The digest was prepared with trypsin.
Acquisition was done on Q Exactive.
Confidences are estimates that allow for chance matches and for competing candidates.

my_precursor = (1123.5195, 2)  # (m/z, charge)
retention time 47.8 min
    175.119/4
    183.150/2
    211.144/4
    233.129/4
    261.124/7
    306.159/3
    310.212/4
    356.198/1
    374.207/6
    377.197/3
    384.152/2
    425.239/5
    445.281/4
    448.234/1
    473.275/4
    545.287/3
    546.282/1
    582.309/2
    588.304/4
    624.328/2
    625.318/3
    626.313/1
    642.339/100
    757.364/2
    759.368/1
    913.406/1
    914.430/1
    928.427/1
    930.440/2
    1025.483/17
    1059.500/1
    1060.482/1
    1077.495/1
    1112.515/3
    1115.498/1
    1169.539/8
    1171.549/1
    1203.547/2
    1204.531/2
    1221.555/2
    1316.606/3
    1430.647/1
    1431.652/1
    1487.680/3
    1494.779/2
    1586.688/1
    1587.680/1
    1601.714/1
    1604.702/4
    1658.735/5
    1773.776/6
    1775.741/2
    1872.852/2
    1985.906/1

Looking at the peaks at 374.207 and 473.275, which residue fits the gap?
Gap: 99.068 | Match: valine (V) | Residue mass: 99.068

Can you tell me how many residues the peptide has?
22 amino acid residues.

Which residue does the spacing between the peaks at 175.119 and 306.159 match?
The spacing comes out at 131.040. That corresponds to methionine (M), residue mass 131.040.

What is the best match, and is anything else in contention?
YPLVDGNGNFGSPGNDPPAAMR (confident)

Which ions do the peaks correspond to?
175.119 → y1
183.150 → internal PL-CO
211.144 → internal PL
233.129 → a2
261.124 → b2
306.159 → y2
310.212 → internal PLV
356.198 → b3-H2O
374.207 → b3
377.197 → y3
384.152 → internal PGND
425.239 → internal PLVD
445.281 → a4
448.234 → y4
473.275 → b4
545.287 → y5
588.304 → b5
625.318 → y6-NH3
642.339 → y6
757.364 → y7
759.368 → b7
913.406 → b9-NH3
928.427 → y9
930.440 → b9
1025.483 → y10
1059.500 → b10-H2O
1060.482 → b10-NH3
1077.495 → b10
1112.515 → y11
1169.539 → y12
1203.547 → b12-H2O
1204.531 → b12-NH3
1221.555 → b12
1316.606 → y13
1430.647 → y14
1431.652 → y14 isotope
1487.680 → y15
1586.688 → b16-H2O
1587.680 → b16-NH3
1601.714 → y16
1604.702 → b16
1658.735 → y17
1773.776 → y18
1985.906 → y20

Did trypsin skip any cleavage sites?
None present.

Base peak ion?
m/z 642.339 is y6: the last 6 residues (PPAAMR), charge 1+.

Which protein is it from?
DNA gyrase subunit A (gyrA, Q0RUP1), residues 105 to 126.